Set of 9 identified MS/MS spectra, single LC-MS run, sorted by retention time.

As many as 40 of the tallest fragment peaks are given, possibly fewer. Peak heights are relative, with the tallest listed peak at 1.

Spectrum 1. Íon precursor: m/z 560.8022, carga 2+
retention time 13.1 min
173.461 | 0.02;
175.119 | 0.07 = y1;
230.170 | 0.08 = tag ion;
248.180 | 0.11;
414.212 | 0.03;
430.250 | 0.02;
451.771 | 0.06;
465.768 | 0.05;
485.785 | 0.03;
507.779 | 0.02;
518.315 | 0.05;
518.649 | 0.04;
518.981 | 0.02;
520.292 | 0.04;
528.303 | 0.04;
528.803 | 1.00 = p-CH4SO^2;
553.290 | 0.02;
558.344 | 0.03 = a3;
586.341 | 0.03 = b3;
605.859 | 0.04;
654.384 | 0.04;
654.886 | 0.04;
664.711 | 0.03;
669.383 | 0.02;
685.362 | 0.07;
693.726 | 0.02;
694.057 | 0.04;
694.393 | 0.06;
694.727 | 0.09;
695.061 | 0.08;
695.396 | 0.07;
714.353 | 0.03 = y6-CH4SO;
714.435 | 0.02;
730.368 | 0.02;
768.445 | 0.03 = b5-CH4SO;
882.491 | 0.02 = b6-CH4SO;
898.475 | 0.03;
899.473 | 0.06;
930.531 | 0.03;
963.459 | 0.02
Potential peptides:
* [+229.1629]-INEM[+15.9949]VNR: high, 90%

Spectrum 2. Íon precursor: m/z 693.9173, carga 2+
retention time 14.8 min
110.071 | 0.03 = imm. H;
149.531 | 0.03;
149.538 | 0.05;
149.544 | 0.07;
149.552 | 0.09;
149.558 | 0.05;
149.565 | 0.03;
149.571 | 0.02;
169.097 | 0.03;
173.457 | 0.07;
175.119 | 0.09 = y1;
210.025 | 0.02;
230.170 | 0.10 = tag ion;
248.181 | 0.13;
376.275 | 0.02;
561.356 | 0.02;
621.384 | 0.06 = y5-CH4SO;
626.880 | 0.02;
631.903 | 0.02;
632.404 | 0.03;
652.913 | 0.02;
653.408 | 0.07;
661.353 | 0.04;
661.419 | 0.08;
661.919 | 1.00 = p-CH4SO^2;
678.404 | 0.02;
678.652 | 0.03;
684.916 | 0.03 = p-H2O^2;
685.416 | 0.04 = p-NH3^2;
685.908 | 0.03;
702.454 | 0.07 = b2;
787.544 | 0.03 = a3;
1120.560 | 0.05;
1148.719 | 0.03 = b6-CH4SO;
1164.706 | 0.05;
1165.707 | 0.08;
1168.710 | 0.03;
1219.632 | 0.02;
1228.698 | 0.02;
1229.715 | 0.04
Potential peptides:
* [+229.1629]-K[+229.1629]DILM[+15.9949]HR: high, 90%

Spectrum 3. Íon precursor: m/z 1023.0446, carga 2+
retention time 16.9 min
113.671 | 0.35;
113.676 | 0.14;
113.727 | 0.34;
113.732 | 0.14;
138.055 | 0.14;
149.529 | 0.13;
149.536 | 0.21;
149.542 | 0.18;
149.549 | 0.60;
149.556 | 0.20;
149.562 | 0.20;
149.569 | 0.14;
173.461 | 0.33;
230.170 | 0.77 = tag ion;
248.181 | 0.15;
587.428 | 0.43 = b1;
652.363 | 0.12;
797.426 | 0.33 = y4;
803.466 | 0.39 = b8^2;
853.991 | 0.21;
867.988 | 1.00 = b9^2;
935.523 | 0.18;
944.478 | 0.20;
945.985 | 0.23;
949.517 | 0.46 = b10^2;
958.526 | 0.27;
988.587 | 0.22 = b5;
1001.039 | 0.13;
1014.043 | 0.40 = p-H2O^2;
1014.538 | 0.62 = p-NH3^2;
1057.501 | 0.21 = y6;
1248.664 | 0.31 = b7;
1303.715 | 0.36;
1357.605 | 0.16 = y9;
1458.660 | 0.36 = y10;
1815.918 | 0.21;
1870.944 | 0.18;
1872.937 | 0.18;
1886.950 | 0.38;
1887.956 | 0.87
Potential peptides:
* [+229.1629]-K[+229.1629]TGNEMEK[+229.1629]EYE: very high, 99%

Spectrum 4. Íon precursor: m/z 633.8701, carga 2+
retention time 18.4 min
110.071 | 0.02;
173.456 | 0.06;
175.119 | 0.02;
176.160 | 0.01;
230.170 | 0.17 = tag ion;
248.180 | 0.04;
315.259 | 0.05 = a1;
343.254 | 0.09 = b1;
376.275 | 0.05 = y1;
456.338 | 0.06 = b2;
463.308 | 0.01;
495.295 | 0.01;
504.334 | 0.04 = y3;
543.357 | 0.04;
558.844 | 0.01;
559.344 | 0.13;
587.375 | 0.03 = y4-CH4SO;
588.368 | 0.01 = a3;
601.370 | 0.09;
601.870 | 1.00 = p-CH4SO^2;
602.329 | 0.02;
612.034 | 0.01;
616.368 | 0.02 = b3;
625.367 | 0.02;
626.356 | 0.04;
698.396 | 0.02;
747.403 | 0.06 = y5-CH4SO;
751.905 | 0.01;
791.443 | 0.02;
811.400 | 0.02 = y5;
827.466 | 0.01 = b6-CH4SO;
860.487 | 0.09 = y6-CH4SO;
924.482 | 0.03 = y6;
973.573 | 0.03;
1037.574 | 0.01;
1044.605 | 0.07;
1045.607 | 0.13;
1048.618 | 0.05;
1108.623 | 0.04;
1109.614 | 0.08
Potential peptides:
* [+229.1629]-IIC[+57.0215]M[+15.9949]GAK[+229.1629]: high, 90%

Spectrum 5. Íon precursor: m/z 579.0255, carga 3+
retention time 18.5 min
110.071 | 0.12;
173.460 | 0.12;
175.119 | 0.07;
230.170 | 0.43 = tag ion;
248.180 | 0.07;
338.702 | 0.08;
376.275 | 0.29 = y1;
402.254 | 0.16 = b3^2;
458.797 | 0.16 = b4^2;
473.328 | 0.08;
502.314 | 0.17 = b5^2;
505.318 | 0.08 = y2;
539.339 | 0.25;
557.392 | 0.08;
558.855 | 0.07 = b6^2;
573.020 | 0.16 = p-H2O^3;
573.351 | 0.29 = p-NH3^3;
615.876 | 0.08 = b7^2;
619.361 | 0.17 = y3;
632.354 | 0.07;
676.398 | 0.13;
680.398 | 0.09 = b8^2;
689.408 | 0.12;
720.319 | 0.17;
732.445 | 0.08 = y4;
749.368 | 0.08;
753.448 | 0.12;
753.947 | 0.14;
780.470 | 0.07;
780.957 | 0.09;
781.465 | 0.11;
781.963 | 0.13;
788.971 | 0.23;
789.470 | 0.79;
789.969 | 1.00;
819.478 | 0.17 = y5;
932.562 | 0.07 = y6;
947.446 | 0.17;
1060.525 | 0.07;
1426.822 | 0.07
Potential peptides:
* [+229.1629]-SK[+229.1629]ELSLNEK[+229.1629]: very high, 99%

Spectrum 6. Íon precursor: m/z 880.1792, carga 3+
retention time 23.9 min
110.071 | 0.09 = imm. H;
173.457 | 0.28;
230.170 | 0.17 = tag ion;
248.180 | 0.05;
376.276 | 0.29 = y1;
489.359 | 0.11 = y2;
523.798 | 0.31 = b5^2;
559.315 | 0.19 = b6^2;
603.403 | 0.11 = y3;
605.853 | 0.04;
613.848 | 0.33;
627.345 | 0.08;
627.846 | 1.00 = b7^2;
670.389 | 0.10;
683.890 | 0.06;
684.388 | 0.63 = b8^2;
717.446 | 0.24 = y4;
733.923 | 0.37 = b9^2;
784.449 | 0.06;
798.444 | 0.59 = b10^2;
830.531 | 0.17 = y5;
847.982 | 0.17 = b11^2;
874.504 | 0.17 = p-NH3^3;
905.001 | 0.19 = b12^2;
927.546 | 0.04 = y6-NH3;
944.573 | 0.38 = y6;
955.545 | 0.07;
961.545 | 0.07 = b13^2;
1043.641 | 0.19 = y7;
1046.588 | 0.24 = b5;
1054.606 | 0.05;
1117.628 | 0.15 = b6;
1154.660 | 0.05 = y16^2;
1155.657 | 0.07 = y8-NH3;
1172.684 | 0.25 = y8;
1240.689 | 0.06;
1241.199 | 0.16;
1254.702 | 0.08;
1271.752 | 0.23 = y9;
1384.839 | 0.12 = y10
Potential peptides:
* [+229.1629]-TK[+229.1629]ENDAHLVEVNLNNIK[+229.1629]: very high, 99%

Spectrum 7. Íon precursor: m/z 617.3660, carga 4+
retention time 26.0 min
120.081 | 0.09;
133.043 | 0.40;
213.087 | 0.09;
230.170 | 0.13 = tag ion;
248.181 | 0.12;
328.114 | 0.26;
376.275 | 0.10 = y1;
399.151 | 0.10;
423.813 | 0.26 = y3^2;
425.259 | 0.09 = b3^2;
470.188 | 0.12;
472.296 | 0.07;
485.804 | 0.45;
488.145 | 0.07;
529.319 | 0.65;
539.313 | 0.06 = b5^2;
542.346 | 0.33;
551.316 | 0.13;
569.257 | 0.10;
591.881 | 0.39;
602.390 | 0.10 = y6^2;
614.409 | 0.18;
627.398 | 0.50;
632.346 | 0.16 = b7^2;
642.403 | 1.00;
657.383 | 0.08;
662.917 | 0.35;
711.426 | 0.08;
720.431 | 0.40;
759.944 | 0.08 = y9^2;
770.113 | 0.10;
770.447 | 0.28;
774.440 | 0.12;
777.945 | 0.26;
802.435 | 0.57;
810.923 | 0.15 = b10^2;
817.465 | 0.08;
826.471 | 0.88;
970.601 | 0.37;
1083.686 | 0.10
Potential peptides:
* [+229.1629]-K[+229.1629]MMVEADLEDIK[+229.1629]K[+229.1629]: high, 90%

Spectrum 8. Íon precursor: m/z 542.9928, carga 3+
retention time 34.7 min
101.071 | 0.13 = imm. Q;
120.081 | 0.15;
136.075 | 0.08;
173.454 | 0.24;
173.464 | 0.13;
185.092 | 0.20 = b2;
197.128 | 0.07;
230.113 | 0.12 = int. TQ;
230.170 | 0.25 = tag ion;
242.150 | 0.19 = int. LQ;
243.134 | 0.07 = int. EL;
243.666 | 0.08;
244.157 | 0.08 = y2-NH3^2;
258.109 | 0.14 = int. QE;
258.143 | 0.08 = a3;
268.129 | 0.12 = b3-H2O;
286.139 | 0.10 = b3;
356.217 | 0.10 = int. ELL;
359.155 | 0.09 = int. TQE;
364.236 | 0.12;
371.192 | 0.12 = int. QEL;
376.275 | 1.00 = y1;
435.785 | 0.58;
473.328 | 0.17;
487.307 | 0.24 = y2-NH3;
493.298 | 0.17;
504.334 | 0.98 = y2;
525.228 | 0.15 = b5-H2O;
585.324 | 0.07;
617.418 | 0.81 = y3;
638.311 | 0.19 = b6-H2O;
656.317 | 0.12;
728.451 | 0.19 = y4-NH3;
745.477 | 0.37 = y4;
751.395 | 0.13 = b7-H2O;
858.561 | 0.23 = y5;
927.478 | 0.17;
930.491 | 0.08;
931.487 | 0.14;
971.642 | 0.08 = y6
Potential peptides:
* [+42.0106]-AATQELLLQLQK[+229.1629]: very high, 99%

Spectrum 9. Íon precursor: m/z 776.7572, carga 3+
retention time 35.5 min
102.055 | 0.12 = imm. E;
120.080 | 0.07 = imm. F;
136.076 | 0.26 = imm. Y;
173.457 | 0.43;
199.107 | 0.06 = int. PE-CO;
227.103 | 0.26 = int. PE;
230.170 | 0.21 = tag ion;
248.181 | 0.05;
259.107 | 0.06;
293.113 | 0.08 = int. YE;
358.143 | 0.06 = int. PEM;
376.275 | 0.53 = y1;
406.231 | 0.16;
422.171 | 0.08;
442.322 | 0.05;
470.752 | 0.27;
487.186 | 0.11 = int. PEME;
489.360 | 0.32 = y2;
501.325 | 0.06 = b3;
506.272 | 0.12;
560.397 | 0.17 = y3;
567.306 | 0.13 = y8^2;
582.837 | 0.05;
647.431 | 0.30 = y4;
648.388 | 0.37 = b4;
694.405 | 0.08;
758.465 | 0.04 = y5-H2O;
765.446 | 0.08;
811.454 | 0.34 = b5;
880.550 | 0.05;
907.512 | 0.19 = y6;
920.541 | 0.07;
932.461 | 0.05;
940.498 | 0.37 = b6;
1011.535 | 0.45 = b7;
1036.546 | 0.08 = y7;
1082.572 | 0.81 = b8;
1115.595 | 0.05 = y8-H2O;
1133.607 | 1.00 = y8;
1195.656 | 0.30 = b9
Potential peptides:
* [+229.1629]-LASFYEAAIPEMESAIK[+229.1629]: very high, 99%

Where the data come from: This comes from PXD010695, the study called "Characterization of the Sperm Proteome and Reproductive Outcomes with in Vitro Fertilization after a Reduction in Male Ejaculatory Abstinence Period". Sampled organism(s): Homo sapiens. The study asks why semen from a short ejaculatory abstinence gives better sperm quality and IVF outcomes. Normal men gave a semen sample after 3–7 days of abstinence and a second one after 1–3 hours, and sperm proteomes and protein lysine modifications were compared between the two abstinence periods. Experimental condition: material: sperm from semen; clinical group: normal. The proteins had been digested by trypsin. For these measurements the instrument was Orbitrap Fusion and fragmentation was done by HCD.